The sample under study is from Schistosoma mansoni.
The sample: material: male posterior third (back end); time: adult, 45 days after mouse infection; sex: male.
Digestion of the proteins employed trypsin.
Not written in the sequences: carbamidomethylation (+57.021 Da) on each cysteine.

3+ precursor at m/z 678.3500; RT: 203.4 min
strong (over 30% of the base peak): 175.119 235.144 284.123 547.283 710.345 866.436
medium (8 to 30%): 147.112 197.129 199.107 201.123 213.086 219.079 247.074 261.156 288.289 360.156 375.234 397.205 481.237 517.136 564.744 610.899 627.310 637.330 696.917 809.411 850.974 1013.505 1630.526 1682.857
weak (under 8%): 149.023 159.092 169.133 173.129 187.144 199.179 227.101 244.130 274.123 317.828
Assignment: VYPDALFTLFGVYGDVTR [good]
PTMs: none; Calculated monoisotopic mass: 2032.0306 Da; Backbone bonds with an ion: 7 of 17; Order not shown by the fragments: V1-L9, G14-D15, V16-T17
What each peak is: 173.129 [VT-CO internal] | 175.119 [y1] | 201.123 [VT internal] | 213.086 [PD internal] | 235.144 [a2] | 284.123 [PDA internal] | 375.234 [y3] | 397.205 [PDAL internal] | 547.283 [y5] | 710.345 [y6] | 809.411 [y7] | 866.436 [y8] | 1013.505 [y9]